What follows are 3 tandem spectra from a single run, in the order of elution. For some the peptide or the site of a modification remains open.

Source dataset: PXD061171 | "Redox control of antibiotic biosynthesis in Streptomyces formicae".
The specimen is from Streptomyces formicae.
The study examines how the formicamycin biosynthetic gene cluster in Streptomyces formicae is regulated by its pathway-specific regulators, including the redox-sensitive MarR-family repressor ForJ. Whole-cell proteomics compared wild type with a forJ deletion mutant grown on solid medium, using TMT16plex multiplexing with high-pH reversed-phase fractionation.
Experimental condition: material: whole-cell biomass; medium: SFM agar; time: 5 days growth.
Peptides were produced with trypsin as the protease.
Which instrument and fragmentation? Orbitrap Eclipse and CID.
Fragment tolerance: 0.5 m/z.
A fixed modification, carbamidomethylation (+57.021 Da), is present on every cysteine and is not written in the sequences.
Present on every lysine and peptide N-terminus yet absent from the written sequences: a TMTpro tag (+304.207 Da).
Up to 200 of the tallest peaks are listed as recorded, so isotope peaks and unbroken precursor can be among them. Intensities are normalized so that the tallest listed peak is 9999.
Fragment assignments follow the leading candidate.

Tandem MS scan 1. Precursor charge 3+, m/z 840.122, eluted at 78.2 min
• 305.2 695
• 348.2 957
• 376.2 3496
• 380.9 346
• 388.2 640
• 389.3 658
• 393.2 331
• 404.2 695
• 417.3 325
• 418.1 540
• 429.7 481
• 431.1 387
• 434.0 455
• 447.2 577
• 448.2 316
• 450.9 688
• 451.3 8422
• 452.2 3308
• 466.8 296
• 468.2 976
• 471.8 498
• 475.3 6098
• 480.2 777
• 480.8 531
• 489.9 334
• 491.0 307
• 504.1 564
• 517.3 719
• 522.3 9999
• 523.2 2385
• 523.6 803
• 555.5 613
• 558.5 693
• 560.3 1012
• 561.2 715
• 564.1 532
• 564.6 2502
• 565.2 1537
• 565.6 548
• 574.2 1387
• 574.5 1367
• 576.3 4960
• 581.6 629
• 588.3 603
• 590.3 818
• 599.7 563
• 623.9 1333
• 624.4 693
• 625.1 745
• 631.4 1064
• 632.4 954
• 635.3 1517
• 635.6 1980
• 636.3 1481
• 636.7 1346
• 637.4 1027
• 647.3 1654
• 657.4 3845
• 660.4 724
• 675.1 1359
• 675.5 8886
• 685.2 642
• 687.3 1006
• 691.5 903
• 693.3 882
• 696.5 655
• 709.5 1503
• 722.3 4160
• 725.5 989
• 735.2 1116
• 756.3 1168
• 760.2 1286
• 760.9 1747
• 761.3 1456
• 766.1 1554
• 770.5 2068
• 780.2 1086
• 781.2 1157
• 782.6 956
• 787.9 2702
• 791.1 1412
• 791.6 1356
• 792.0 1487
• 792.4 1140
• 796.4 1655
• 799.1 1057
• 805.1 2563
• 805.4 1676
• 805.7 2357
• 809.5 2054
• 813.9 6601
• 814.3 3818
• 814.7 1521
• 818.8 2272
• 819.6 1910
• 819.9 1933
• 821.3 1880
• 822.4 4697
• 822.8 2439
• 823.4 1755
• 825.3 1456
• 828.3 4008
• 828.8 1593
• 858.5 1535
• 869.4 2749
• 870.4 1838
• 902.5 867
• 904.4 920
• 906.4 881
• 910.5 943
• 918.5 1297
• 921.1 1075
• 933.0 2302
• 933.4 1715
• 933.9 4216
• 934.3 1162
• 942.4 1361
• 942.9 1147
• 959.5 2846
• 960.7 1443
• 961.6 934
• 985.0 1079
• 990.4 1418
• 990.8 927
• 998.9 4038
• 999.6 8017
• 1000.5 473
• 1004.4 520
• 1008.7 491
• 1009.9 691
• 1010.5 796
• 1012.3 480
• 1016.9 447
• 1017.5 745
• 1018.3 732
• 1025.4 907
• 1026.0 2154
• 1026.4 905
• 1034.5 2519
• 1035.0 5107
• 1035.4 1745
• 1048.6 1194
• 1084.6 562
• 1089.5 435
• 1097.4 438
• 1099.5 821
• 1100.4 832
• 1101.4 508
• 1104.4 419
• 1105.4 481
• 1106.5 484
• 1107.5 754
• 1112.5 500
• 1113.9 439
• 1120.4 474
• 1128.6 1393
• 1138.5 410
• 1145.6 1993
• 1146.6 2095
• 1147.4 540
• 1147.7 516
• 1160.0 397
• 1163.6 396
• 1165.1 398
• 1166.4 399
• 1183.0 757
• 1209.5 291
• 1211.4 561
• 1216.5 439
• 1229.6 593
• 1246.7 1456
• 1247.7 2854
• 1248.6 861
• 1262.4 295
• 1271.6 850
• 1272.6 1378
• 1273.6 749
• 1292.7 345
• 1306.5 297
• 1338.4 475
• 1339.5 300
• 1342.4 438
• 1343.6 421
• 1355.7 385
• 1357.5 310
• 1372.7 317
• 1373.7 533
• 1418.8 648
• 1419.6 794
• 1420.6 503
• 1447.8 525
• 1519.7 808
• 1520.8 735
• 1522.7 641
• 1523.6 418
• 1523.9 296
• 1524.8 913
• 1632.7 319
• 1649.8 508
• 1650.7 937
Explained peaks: nothing assigned
Hits: unidentified

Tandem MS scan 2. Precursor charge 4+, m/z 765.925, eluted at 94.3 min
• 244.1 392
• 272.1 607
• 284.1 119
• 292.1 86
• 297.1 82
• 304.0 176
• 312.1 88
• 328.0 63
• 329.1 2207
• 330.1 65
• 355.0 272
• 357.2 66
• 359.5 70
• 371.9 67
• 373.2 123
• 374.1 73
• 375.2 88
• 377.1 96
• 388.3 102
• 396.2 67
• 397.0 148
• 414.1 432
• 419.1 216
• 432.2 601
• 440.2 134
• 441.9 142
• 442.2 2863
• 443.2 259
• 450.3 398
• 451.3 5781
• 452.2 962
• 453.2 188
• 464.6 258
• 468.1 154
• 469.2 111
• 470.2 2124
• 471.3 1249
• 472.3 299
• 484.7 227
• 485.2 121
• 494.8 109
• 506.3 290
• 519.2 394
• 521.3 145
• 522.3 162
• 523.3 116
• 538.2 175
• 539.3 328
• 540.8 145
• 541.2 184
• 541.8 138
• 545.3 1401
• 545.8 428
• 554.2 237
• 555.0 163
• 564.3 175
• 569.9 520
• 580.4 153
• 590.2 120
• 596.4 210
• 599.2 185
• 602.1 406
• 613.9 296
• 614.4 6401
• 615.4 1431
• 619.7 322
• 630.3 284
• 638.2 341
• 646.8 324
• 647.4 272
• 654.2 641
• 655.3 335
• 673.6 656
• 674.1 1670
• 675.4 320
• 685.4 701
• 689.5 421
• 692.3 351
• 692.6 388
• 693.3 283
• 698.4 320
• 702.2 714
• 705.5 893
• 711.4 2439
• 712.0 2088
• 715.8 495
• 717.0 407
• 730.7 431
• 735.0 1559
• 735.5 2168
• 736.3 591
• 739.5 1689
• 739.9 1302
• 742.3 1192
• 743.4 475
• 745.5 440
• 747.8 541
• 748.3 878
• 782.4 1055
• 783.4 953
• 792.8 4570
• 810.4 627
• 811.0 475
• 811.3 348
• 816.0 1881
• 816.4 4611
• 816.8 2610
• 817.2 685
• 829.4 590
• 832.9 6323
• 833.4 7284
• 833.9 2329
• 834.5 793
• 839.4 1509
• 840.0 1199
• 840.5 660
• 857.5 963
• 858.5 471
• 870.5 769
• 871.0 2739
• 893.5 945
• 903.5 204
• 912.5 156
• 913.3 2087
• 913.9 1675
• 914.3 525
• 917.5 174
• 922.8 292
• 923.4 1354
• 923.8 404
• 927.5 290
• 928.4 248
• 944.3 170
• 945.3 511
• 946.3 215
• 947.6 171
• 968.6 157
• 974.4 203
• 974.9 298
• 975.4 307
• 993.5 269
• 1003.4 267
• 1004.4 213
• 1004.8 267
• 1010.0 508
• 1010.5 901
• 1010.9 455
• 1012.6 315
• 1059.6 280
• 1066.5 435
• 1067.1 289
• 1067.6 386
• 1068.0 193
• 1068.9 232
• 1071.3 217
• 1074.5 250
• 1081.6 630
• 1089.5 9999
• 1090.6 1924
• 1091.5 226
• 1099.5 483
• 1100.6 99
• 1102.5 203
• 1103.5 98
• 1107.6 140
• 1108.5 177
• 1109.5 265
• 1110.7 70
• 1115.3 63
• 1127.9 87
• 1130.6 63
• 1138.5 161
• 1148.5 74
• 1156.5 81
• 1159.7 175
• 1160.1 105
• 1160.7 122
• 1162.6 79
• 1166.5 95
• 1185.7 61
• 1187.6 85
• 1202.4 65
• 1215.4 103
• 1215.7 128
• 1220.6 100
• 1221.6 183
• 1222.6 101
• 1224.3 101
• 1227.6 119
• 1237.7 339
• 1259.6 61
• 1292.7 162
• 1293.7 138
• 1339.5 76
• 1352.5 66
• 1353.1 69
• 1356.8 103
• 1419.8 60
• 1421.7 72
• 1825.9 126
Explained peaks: nothing assigned
Hits: no peptide assigned

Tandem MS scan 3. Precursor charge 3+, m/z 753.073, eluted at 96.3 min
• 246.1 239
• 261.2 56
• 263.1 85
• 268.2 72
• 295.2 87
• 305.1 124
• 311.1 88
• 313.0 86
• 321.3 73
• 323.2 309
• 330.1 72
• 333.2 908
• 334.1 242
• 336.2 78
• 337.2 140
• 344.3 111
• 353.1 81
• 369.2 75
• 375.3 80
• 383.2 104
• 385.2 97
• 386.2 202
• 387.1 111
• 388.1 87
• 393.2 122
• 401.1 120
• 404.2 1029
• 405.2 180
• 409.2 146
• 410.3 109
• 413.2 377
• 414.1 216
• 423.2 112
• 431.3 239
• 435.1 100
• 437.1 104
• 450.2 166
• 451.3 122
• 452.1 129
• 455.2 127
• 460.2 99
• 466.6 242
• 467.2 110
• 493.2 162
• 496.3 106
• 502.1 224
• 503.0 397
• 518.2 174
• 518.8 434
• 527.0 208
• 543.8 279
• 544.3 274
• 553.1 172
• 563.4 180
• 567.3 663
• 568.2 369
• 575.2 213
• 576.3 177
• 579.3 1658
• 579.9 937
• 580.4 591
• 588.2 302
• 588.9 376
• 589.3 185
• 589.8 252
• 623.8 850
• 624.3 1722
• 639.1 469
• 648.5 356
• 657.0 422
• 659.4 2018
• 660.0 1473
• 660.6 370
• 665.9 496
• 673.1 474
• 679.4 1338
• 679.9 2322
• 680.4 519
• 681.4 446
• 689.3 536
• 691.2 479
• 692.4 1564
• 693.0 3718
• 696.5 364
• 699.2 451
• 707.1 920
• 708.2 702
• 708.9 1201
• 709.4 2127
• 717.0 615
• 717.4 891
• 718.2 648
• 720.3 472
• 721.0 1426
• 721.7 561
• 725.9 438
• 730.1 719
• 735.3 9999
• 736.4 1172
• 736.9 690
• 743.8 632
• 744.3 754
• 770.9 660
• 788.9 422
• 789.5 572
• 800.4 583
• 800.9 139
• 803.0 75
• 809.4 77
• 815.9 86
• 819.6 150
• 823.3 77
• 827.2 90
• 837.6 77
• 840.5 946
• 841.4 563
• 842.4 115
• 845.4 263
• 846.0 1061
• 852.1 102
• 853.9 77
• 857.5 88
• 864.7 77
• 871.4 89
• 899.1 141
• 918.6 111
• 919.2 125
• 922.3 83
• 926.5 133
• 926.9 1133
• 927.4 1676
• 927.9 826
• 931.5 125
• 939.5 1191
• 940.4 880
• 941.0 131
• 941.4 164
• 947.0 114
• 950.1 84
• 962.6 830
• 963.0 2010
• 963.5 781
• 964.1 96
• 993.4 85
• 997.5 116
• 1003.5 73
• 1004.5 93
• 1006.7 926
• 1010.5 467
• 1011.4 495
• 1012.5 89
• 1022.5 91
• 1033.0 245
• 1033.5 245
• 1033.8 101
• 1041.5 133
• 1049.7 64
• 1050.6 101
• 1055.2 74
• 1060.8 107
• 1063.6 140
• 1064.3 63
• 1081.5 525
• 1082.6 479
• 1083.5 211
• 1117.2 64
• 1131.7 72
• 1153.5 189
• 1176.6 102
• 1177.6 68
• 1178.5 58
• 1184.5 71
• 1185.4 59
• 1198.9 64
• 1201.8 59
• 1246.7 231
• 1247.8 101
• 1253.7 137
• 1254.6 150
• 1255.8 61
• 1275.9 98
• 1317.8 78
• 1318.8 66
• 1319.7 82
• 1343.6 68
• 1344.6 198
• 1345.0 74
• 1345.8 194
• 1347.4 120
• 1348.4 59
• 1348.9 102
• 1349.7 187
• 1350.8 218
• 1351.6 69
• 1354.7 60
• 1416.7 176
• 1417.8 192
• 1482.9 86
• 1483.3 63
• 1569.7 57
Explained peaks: nothing assigned
Hits: no reliable match